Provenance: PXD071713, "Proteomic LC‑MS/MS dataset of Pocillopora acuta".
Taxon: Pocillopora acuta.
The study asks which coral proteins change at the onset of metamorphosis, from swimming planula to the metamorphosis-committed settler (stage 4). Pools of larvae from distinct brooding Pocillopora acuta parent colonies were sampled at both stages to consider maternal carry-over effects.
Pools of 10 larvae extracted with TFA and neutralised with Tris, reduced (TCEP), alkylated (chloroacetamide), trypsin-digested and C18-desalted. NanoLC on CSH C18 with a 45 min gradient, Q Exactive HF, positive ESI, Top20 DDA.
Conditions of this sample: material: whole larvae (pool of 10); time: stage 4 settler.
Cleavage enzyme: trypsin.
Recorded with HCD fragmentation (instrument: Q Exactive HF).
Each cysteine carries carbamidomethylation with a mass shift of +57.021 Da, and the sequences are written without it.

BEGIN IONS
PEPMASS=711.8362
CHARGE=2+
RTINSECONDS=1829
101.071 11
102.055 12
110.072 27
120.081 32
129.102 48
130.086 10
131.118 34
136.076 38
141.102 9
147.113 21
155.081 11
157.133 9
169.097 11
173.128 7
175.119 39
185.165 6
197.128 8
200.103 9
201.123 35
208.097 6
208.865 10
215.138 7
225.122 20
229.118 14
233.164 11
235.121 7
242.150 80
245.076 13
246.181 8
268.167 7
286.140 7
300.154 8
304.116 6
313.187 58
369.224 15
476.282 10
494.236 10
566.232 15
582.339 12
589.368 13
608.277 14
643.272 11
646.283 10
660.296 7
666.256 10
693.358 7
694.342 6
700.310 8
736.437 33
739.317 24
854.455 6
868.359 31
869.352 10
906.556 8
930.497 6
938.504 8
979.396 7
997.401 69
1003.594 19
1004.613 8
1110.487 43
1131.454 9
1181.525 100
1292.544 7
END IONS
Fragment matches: 175.119 = y1 | 494.236 = y4 | 608.277 = y5 | 739.317 = y6 | 868.359 = y7 | 997.401 = y8 | 1110.487 = y9 | 1181.525 = y10 | 242.150 = b2 | 313.187 = b3 | 979.396 = y8-H2O | 1292.544 = y11-NH3 | 646.283 = y11-H2O++ | 225.122 = b2-NH3 | 200.103 = int QA | 101.071 = imm. Q | 102.055 = imm. E | 120.081 = imm. F
Top hit: LQAIEEMNGFDR
How sure: secure
Alternatives: -
Modified residues: none | Calculated mass: 1421.6609 Da | Mass error: -2.2 ppm | Cleavages seen: 8 of 11 | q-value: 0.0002 | Measured neutral mass: 1421.658 Da | Order taken from the database: L1-Q2, G9-D11